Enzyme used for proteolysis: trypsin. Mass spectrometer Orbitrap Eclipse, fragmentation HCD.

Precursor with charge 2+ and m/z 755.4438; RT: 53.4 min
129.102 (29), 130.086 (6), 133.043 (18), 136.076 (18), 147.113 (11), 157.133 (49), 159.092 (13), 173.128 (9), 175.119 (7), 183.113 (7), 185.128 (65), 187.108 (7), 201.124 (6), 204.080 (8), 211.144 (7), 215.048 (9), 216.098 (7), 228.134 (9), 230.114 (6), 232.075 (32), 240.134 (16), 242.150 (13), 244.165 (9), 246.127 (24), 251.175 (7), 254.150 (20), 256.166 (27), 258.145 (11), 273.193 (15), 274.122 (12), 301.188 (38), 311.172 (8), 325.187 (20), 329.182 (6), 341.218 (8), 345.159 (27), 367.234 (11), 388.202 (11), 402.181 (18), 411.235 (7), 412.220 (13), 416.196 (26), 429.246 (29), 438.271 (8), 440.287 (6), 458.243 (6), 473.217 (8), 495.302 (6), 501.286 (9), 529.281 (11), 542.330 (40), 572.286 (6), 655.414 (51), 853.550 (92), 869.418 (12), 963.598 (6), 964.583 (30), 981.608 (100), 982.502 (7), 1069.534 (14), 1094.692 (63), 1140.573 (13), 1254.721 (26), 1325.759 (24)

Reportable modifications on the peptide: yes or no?
Affirmative: carbamidomethylation on C4.

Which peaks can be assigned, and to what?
[(981.608, "y9+"), (853.550, "y8+"), (185.128, "b2+"), (1094.692, "y10+"), (655.414, "y6+"), (157.133, "a2+"), (542.330, "y5+"), (301.188, "y3+"), (232.075, "int AC(cam)"), (964.583, "y9-NH3+"), (429.246, "y4+"), (129.102, "y1-H2O+"), (256.166, "b3+"), (345.159, "int LAC(cam)"), (416.196, "b4+"), (1254.721, "y11+"), (246.127, "int C(cam)L-CO"), (1325.759, "y12+"), (402.181, "int C(cam)LQ"), (133.043, "imm(C(cam))"), (242.150, "int LQ"), (412.220, "y4-NH3+"), (274.122, "int C(cam)L"), (147.113, "y1+"), (388.202, "a4+"), (529.281, "b5+"), (244.165, "y2+"), (501.286, "a5+"), (228.134, "int QV"), (341.218, "int LQV"), (204.080, "int AC(cam)-CO"), (473.217, "int AC(cam)LQ"), (411.235, "y4-H2O+"), (458.243, "int LAC(cam)L"), (440.287, "int LQVV"), (130.086, "y1-NH3+")]

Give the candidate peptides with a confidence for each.
ALAC(cam)LQVVLLQGPK
Estimated confidence: very high